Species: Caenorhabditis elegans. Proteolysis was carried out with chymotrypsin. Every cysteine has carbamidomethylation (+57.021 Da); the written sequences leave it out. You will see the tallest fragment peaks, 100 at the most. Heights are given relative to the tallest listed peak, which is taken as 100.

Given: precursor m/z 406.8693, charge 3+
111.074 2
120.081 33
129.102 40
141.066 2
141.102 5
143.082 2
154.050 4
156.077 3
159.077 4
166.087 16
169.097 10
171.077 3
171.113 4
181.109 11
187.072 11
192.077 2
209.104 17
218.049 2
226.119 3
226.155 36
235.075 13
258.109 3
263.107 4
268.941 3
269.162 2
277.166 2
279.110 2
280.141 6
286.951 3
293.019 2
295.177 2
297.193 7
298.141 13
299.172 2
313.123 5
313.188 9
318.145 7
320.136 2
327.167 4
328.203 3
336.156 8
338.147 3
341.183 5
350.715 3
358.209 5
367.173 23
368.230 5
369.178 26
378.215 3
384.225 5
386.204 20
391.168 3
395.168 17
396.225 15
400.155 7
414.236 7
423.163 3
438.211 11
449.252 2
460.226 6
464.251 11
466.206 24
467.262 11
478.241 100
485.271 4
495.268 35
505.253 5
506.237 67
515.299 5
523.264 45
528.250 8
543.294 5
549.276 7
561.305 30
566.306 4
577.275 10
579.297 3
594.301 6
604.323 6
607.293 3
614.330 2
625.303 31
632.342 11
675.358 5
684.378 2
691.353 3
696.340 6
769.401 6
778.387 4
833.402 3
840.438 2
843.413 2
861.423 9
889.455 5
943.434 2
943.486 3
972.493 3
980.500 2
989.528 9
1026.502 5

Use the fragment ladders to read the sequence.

For precursor m/z 406.8693 and charge 3+: neutral mass 1217.586 Da.

From a start of water plus a proton (19.018), the y ions read from the C-terminal end:
y1 166.087: +147.069 = F
y2 313.123: +147.036 = M(+15.99)
y3 400.155: +87.032 = S
y4 528.250: +128.095 = K
y5 625.303: +97.053 = P
y6 696.340: +71.037 = A
y7 833.402: +137.062 = H
The gap from the last y ion to the whole peptide (MH+) is 385.19, which corresponds to a gap of unknown composition

b ions: N-terminus first, starting mass one proton (1.007):
b? 386.204: +385.197 = a gap of unknown composition
b? 523.264: +137.060 = H
b? 594.301: +71.037 = A
b? 691.353: +97.052 = P

These steps get as far as <385.197>HAPKSM[+15.9949]F, leaving the gaps open.

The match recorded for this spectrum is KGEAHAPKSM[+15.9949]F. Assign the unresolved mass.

KGEA weighs 385.196, for the gap of 385.197.
Total: 1217.586 Da calculated, 1217.586 Da from the precursor.

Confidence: 0.99
Ions assigned: 506.237 b(5)-NH3; 523.264 b(5); 495.268 a(5); 120.081 F immonium; 625.303 y(5); 561.305 y(5)-CH4SO; 369.178 b(4)-NH3; 386.204 b(4); 395.168 int. GEAH; 166.087 y(1); 298.141 b(3)-NH3; 632.342 y(6)-CH4SO; 464.251 y(4)-CH4SO; 577.275 b(6)-NH3; 169.097 b(2)-NH3; 313.188 int. PKS; 336.156 y(3)-CH4SO; 528.250 y(4); 400.155 y(3); 297.193 int. APK; 696.340 y(6); 769.401 y(7)-CH4SO; 594.301 b(6); 280.141 int. AHA; 460.226 int. PKSM[+15.9949]; 358.209 a(4); 1026.502 y(10)-CH4SO; 313.123 y(2); 384.225 int. APKS; 505.253 b(5)-H2O; 889.455 b(9)-NH3; 566.306 a(6); 258.109 int. GEA; 338.147 int. EAH; 833.402 y(7); 607.293 y(5)-H2O; 691.353 b(7); 840.438 y(8)-CH4SO; 320.136 int. EAH-H2O; 295.177 int. PKS-H2O